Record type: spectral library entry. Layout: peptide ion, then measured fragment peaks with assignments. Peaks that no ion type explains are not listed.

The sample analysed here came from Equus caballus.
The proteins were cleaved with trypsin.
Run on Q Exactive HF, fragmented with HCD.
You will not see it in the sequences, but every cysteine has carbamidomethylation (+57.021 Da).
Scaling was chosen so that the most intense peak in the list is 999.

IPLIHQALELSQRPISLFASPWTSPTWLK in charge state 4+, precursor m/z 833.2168
[256.144, 192] [int(PW-CO)]
[284.139, 276] [int(PW)]
[288.132, 73] [int(WT)]
[324.228, 200] [b3]
[385.189, 98] [int(PWT)]
[437.313, 91] [b4]
[508.302, 103] [b9++]
[549.289, 130] [y9-H2O++]
[558.298, 971] [y9++]
[574.375, 110] [b5]
[601.817, 86] [y10++]
[644.378, 390] [y5]
[702.424, 97] [b6]
[731.409, 454] [y6]
[750.432, 131] [b13++]
[855.506, 160] [b15++]
[890.022, 470] [b16-H2O++]
[890.513, 239] [b16-NH3++]
[899.026, 470] [b16++]
[946.567, 338] [b17-H2O++]
[955.567, 959] [b17++]
[1015.594, 183] [b9]
[1018.532, 494] [y8]
[1029.101, 498] [b18++]
[1099.621, 378] [b20-NH3++]
[1108.140, 397] [b20++]
[1115.590, 999] [y9]
[1202.625, 165] [y10]
How sure: 99%

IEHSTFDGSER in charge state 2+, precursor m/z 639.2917
[175.119, 119] [y1]
[197.103, 36] [int(HS-CO)]
[207.087, 41] [int(HS-H2O)]
[215.139, 138] [a2]
[225.098, 162] [int(HS)]
[239.114, 28] [int(EH-CO)]
[243.134, 62] [b2]
[249.099, 95] [int(EH-H2O)]
[267.109, 146] [int(EH)]
[354.141, 31] [int(EHS)]
[362.181, 65] [b3-H2O]
[380.193, 270] [b3]
[448.215, 374] [y4]
[467.225, 76] [b4]
[509.220, 404] [y9-H2O++]
[518.228, 999] [y9++]
[563.243, 104] [y5]
[573.747, 172] [y10-H2O++]
[582.745, 130] [y10++]
[630.288, 122] [precursor-H2O++]
[710.311, 221] [y6]
[811.359, 436] [y7]
[830.374, 33] [b7]
[880.378, 85] [y8-H2O]
[898.391, 968] [y8]
[1035.451, 243] [y9]
[1164.493, 42] [y10]
How sure: 99%